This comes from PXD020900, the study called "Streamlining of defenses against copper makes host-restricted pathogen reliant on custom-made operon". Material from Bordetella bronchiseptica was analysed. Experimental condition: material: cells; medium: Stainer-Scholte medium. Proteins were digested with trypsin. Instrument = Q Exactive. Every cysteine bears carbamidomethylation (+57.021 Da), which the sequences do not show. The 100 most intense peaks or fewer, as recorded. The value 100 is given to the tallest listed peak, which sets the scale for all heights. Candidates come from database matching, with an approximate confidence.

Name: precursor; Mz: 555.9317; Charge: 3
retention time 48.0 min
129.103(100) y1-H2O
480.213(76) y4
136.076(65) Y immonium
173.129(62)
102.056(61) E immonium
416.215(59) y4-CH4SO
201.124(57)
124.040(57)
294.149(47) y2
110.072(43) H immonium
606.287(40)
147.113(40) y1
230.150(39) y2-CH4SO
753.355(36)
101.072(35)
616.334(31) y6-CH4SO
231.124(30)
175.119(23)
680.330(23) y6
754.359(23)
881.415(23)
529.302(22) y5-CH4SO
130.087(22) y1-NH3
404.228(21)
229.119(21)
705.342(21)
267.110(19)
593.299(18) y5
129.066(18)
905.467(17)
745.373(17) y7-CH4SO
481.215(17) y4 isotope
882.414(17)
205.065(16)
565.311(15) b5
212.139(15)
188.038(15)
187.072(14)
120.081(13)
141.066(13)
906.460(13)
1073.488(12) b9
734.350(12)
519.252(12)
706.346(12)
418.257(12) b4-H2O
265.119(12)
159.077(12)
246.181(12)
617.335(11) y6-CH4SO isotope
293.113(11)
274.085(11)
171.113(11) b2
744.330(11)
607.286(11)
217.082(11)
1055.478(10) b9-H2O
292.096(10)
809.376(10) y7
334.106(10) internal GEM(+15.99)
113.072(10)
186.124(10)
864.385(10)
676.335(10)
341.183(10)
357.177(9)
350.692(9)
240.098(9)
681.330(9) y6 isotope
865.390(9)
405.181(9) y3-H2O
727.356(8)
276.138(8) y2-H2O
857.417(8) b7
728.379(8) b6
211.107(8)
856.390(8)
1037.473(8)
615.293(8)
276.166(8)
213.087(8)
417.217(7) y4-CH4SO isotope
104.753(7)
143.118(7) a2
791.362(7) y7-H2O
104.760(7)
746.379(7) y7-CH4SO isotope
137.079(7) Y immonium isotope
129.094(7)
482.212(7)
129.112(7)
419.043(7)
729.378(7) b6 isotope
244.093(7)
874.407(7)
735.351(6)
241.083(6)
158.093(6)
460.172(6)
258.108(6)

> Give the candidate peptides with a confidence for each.
LGKHEYEESIGEM(+15.99)K (high, 99%)

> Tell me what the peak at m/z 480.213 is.
That's y4 at m/z 480.213, in other words the last 4 residues (GEMK), charge 1+.

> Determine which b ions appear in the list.
b2, b5, b6, b7 and b9.